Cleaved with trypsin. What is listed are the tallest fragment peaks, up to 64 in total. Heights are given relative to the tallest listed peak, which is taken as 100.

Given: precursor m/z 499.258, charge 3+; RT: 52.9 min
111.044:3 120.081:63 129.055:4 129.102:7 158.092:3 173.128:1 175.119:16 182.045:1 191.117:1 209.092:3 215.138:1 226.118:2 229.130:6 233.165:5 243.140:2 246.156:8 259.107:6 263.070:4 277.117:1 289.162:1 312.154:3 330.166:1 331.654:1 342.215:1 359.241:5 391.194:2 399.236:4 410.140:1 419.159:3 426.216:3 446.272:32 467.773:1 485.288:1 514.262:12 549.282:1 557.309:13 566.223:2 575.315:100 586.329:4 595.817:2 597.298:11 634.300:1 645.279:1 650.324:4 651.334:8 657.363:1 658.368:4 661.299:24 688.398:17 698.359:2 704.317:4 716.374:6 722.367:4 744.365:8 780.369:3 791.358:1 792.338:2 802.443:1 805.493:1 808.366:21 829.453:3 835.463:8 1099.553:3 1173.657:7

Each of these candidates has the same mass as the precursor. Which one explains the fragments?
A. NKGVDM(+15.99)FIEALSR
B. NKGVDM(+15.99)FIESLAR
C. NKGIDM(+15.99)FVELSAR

Pick B, NKGVDM(+15.99)FIESLAR. Matched b and y ions stand at 9 for A, 11 for B and 4 for C.

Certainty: 98%
Marked peaks:
| m/z | ion |
|---|---|
| 120.081 | imm. F |
| 158.092 | y_1-NH3 |
| 175.119 | y_1 |
| 191.117 | b_4-H2O^2 |
| 226.118 | b_2-NH3 |
| 229.130 | y_2-NH3 |
| 246.156 | y_2 |
| 263.070 | internal DM(+15.99) |
| 312.154 | internal IES-H2O |
| 330.166 | internal IES |
| 342.215 | y_3-NH3 |
| 359.241 | y_3 |
| 399.236 | b_4 |
| 410.140 | internal DM(+15.99)F |
| 419.159 | internal GVDM(+15.99) |
| 446.272 | y_4 |
| 514.262 | b_5 |
| 557.309 | y_5-H2O |
| 575.315 | y_5 |
| 597.298 | b_6-CH4SO |
| 661.299 | b_6 |
| 688.398 | y_6 |
| 744.365 | b_7-CH4SO |
| 780.369 | a_7 |
| 808.366 | b_7 |
| 835.463 | y_7 |